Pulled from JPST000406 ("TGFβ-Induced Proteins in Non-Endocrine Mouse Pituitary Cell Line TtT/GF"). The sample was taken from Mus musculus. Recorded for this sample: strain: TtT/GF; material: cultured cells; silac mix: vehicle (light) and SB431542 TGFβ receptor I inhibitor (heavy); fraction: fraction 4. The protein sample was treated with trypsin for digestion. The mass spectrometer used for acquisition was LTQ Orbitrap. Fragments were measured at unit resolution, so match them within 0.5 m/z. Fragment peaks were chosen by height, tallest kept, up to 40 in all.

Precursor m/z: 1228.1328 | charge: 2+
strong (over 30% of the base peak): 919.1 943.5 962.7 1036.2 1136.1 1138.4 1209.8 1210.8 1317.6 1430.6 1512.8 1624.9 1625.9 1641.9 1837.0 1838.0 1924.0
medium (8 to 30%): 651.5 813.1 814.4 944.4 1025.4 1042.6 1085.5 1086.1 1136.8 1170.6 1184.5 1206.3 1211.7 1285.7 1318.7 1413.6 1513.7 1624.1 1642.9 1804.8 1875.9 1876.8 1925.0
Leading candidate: AITVFSPDGHLFQVEYAQEAVK[Label:13C(6)] [firm]
Molecular formula: C107[13C]6H169N27O34
Calculated monoisotopic mass: 2454.2527 Da
Precursor error: -0.7 ppm
Share of listed intensity explained: 82%
Cleavages seen: 14 of 21
Precursor neutral mass: 2454.251 Da
Stretches of unproven order: A1-I2, P7-D8, G9-H10, Q18-K22
Marked peaks: 651.5 is y6, 813.1 is y14(2+), 814.4 is y7, 919.1 is y16(2+), 943.5 is y8, 944.4 is y8 iso1, 962.7 is y17(2+), 1025.4 is b10, 1036.2 is y18(2+), 1042.6 is y9, 1085.5 is y19(2+), 1136.1 is y20(2+), 1138.4 is b11, 1170.6 is y10, 1285.7 is b12, 1317.6 is y11, 1318.7 is y11 iso1, 1413.6 is b13, 1430.6 is y12, 1512.8 is b14, 1513.7 is b14 iso1, 1624.9 is y14, 1625.9 is y14 iso1, 1641.9 is b15, 1642.9 is b15 iso1, 1804.8 is b16, 1837.0 is y16, 1838.0 is y16 iso1, 1875.9 is b17, 1876.8 is b17 iso1, 1924.0 is y17, 1925.0 is y17 iso1